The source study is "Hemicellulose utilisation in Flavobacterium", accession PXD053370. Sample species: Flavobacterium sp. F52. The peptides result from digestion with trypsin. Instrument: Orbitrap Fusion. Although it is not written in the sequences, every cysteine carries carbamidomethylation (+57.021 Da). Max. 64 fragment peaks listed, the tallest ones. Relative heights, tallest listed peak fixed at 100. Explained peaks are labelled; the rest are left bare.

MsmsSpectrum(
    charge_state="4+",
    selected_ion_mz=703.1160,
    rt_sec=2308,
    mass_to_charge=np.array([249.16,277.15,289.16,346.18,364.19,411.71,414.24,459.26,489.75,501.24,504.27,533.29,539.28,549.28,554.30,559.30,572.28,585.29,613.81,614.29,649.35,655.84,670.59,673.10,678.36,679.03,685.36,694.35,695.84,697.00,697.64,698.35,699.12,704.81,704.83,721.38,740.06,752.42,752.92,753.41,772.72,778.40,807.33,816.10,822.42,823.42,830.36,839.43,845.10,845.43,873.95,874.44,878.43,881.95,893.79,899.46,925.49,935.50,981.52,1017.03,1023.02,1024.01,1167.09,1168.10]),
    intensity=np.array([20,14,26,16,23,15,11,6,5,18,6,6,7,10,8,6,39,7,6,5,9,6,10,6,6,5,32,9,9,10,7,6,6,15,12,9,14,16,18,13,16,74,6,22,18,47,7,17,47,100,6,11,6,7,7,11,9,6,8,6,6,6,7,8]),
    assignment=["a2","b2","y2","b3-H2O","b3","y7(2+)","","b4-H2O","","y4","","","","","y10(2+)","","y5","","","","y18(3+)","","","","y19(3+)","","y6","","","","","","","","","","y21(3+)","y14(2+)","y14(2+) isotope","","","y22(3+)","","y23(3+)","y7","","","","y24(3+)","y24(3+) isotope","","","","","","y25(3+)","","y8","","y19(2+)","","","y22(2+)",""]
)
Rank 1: LYSIN[+0.9840]GQSDQAKPSVLTALHLAPDNR (0.95)
Calculated mass: 2808.4406 Da | Mass error: -2.0 ppm | Cleavages seen: 15 of 25 | Precursor neutral mass: 2808.435 Da | Stretches of unproven order: G6-Q7, D9-K12, P13-L16, T17-A18, P23-D24, N25-R26